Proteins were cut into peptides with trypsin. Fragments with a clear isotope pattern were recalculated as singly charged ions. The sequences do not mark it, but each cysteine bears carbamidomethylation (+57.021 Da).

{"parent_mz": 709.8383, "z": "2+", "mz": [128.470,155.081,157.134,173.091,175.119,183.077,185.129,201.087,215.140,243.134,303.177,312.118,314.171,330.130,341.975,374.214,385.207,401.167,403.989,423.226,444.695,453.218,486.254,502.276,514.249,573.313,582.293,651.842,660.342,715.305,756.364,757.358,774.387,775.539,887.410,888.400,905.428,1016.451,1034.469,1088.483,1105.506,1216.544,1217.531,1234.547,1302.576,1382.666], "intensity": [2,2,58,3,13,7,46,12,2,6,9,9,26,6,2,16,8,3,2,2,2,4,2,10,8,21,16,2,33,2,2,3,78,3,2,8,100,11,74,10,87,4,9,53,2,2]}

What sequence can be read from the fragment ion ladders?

The precursor m/z of 709.8383 at charge 2+ translates to a neutral mass of 1417.662 Da.

Starting from water plus a proton (19.018), the y series reads from the C-terminus:
y1 175.119: +156.101 = R
y2 303.177: +128.058 = Q
y3 374.214: +71.037 = A
y4 502.276: +128.062 = Q
y5 573.313: +71.037 = A
y6 660.342: +87.029 = S
y7 774.387: +114.045 = N
y8 905.428: +131.041 = M
y9 1034.469: +129.041 = E
y10 1105.506: +71.037 = A
y11 1234.547: +129.041 = E
Step from the last y ion to MH+: 184.12 = a mass that would fit A + L/I

Start at 1.007 (a proton) and follow the b series from the N-terminus:
b2 185.129: +184.122 = a mass that would fit A + L/I
b3 314.171: +129.042 = E
b4 385.207: +71.036 = A
b5 514.249: +129.042 = E

Putting the steps together: (184.122 Da)EAEMNSAQAQR. This is not a full sequence.

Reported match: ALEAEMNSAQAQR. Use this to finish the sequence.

184.122 = AL (calculated 184.121)
Whole peptide: calculated 1417.662 Da, measured 1417.662.

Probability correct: 0.99
What each peak is: 157.134 -> a2, 173.091 -> int(EA-CO), 175.119 -> y1, 183.077 -> int(EA-H2O), 185.129 -> b2, 201.087 -> int(EA), 215.140 -> int(LE-CO), 243.134 -> int(LE), 303.177 -> y2, 312.118 -> int(EAE-H2O), 314.171 -> b3, 330.130 -> int(EAE), 374.214 -> y3, 385.207 -> b4, 453.218 -> y8^2+, 486.254 -> a5, 502.276 -> y4, 514.249 -> b5, 573.313 -> y5, 660.342 -> y6, 757.358 -> y7-NH3, 774.387 -> y7, 887.410 -> y8-H2O, 888.400 -> y8-NH3, 905.428 -> y8, 1016.451 -> y9-H2O, 1034.469 -> y9, 1088.483 -> y10-NH3, 1105.506 -> y10, 1216.544 -> y11-H2O, 1217.531 -> y11-NH3, 1234.547 -> y11